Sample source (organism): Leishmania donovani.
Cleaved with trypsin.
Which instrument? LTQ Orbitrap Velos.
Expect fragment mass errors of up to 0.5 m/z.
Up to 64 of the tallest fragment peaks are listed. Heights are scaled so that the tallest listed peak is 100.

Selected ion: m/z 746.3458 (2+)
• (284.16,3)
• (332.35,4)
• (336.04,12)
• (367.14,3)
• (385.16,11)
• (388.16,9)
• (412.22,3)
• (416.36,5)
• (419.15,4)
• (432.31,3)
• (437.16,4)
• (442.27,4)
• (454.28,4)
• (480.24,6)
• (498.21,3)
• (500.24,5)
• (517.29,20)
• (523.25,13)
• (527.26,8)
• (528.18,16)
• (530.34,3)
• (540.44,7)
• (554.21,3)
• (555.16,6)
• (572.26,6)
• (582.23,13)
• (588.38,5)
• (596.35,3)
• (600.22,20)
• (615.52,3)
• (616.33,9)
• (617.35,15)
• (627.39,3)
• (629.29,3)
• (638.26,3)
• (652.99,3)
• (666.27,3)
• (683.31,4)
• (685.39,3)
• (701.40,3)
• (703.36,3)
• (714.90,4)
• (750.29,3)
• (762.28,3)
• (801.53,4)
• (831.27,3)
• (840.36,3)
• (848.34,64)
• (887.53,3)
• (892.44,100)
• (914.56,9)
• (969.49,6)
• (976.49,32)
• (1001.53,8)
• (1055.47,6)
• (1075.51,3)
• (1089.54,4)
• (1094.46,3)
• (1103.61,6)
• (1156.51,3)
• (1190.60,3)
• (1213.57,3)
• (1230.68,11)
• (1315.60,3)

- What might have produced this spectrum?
  - YGDTYPEAYVASR: near certain, 99%

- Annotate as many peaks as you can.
  432.31 (y4) | 666.27 (y6) | 892.44 (y8) | 1055.47 (y9) | 528.18 (y9++) | 1156.51 (y10) | 336.04 (b3) | 437.16 (b4) | 600.22 (b5) | 1230.68 (b11) | 419.15 (b4-H2O) | 582.23 (b5-H2O) | 572.26 (a5)

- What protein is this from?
  Uncharacterized protein (LdCL_040015600, A0A3S5H5E1), residues 41 to 53 (shared; other genes: 4).